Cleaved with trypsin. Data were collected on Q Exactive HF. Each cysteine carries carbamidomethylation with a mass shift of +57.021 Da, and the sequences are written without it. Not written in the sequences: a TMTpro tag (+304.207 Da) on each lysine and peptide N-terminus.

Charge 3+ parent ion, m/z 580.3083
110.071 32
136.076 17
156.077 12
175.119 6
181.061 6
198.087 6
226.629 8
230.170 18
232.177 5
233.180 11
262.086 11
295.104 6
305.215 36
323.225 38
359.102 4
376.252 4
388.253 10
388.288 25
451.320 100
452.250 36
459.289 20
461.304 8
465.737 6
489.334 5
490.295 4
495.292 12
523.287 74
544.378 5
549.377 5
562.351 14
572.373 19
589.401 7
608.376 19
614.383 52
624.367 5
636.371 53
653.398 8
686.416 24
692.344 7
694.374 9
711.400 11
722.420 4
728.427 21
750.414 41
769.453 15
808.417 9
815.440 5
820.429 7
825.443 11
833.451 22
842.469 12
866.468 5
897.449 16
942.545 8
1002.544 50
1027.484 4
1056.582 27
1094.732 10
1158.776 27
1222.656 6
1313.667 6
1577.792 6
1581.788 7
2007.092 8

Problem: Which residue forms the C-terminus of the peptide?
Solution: K (lysine).

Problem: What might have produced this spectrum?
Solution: M[Oxidation]ALNM[Oxidation]NNYK (confidence 0.99)

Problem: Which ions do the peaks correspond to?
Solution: 451.320 is y1; 614.383 is y2; 728.427 is y3; 842.469 is y4; 452.250 is b1; 523.287 is b2; 636.371 is b3; 750.414 is b4; 897.449 is b5; 711.400 is y3-NH3; 825.443 is y4-NH3; 459.289 is b2-CH4SO; 572.373 is b3-CH4SO; 686.416 is b4-CH4SO; 833.451 is b5-CH4SO; 495.292 is a2; 608.376 is a3; 722.420 is a4; 262.086 is internal NM[Oxidation]; 136.076 is Imm-Y; 305.215 is tag ion

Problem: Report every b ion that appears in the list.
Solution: b1, b2, b3, b4 and b5.

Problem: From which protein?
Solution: Lasp-2 (Nebl, A6JM82), residues 37 to 45.

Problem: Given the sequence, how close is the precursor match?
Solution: The m/z calculates to 580.3086, so the error is -0.5 ppm.

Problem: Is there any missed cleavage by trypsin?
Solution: None were missed.